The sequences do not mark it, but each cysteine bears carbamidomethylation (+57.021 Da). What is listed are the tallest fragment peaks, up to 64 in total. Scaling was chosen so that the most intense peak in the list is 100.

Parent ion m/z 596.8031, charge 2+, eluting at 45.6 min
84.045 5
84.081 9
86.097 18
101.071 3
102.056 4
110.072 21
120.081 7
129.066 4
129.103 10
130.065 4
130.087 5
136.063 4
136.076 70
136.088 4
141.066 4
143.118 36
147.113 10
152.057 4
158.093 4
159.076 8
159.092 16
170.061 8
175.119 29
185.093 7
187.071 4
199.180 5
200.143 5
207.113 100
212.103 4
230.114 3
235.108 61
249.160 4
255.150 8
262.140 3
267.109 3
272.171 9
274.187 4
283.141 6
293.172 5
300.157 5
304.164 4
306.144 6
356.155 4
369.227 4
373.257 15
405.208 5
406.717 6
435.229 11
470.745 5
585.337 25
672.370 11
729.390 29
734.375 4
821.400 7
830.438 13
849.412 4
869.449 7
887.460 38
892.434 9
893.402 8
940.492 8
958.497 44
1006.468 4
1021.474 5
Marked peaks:
* 175.119 = y(1) +R
* 274.187 = y(2) +V
* 373.257 = y(3) +V
* 585.337 = y(5) +PD
* 672.370 = y(6) +S
* 729.390 = y(7) +G
* 830.438 = y(8) +T
* 887.460 = y(9) +G
* 958.497 = y(10) +A
* 235.108 = b(2) +AY
* 306.144 = b(3) +A
* 158.093 = y(1)-NH3
* 406.717 = y(8)-H2O²⁺
* 869.449 = y(9)-H2O
* 435.229 = y(9)-H2O²⁺
* 940.492 = y(10)-H2O
* 470.745 = y(10)-H2O²⁺
* 207.113 = a(2)
* 101.071 = int. AG-CO
* 129.066 = int. AG
* 141.066 = int. GT-H2O
* 159.076 = int. GT
* 185.093 = int. SP
* 212.103 = int. AGT-H2O
* 230.114 = int. AGT
* 136.076 = immonium Y
Putative peptide: AYAGTGSPDVVR
Confidence: very high, 99%
Mods: none
Molecular formula: C51H81N15O18
Cleavages seen: 9 of 11
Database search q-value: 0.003
Termini: one end was not made by the enzyme

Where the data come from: The study's record names Caenorhabditis elegans and Homo sapiens. The digestion used trypsin. Measured on Q Exactive HF (HCD).